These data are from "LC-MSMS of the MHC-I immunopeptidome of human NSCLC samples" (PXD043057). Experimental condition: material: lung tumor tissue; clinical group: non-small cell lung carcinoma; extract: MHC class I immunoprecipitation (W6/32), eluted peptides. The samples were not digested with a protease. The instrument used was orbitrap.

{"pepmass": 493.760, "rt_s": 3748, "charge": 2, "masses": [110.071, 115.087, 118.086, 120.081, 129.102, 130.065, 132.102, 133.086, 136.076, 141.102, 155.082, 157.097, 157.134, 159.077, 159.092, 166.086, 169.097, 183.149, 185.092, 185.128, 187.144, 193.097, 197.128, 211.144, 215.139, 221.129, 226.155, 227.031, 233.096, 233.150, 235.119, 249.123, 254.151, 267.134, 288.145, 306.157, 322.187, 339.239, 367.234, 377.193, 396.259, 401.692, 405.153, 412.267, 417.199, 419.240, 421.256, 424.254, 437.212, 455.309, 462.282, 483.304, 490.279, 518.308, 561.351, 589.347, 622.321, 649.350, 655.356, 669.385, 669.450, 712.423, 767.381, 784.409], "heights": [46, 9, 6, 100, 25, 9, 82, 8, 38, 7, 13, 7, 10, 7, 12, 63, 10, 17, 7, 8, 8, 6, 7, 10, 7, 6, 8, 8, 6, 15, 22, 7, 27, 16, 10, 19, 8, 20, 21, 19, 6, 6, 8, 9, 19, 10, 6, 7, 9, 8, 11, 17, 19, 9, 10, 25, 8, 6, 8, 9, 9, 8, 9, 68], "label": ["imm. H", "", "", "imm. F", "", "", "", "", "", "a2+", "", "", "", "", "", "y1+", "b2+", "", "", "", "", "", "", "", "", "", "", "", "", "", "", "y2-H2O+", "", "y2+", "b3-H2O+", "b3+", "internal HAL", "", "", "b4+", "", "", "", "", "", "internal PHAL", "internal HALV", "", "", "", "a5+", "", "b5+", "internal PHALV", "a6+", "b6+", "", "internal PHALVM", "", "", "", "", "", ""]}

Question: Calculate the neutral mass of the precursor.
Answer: The calculation (m/z − 1.00728) × 2 returns 985.505 Da.

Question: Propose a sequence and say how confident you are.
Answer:
  APHALVMTF | 99%

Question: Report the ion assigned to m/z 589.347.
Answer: Identity of m/z 589.347: b6+ - the first 6 residues (APHALV), charge 1+.

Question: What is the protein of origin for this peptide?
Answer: Peroxisomal membrane protein 4 (PXMP4, Q9Y6I8), residues 45 to 53.

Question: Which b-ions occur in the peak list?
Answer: b2, b3, b4, b5 and b6.

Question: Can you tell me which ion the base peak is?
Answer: For m/z 120.081, the assignment is imm. F: the immonium ion of phenylalanine.